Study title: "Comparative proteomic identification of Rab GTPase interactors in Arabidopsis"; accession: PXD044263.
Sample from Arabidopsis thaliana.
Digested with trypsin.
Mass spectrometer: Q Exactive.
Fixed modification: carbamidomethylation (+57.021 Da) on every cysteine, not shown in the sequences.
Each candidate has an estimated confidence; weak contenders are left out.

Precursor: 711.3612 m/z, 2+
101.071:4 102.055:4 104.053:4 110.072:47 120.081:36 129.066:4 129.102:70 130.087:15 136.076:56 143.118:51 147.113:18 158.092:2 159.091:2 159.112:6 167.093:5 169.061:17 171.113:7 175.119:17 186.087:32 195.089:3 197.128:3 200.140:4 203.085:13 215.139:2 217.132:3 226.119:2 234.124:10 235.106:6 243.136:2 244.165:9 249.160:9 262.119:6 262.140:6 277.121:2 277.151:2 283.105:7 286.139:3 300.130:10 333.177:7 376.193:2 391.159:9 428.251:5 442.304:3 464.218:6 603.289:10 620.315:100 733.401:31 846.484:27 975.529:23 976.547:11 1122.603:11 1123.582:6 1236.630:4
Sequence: GQNFELLPFGSGR
Confidence: 0.99
PTMs: none; Elemental formula: C64H96N18O19; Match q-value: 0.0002; Observed mass: 1420.708 Da; Stretches of unproven order: G1-Q2, P8-F9, G10-G12
Peak assignments:
- 175.119: y1
- 376.193: y4
- 620.315: y6
- 733.401: y7
- 846.484: y8
- 975.529: y9
- 1122.603: y10
- 1236.630: y11
- 186.087: b2
- 300.130: b3
- 603.289: y6-NH3
- 169.061: b2-NH3
- 283.105: b3-NH3
- 158.092: a2
- 215.139: int EL-CO
- 234.124: int NF-CO
- 243.136: int EL
- 262.119: int NF
- 277.121: int FE
- 391.159: int NFE
- 101.071: imm Q
- 102.055: imm E
- 120.081: imm F